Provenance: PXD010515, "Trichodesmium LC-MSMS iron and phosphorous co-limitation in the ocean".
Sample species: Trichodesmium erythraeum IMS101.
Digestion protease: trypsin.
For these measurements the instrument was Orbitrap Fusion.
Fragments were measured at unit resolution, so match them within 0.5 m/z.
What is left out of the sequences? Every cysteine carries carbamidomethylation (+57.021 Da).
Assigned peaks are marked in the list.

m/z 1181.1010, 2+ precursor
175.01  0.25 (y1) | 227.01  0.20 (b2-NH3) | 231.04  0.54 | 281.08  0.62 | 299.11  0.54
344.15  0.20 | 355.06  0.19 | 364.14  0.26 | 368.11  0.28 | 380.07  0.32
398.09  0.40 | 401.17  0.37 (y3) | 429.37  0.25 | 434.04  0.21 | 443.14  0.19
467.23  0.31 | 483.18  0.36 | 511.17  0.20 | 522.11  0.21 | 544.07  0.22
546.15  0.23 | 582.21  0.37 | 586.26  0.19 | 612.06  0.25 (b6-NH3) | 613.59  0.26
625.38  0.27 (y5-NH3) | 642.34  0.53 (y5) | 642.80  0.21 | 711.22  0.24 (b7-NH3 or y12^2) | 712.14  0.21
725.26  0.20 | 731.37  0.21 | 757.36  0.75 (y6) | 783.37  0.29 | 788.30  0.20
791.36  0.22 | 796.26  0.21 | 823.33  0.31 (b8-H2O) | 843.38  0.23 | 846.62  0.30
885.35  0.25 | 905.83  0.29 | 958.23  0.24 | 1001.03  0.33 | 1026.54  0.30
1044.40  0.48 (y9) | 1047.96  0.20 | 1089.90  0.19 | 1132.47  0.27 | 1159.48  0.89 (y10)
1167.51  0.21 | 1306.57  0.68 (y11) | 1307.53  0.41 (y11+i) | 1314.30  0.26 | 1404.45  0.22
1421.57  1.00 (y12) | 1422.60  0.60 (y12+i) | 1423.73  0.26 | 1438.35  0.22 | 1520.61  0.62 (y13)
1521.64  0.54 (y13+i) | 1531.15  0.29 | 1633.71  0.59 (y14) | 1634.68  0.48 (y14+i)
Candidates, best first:
1) DQSPNSVIVDFDTADDKILLR [99%]
Matched intensity: 44%
Backbone bonds with an ion: 10 of 20
Order not shown by the fragments: D1-V7, T13-D15, K17-I18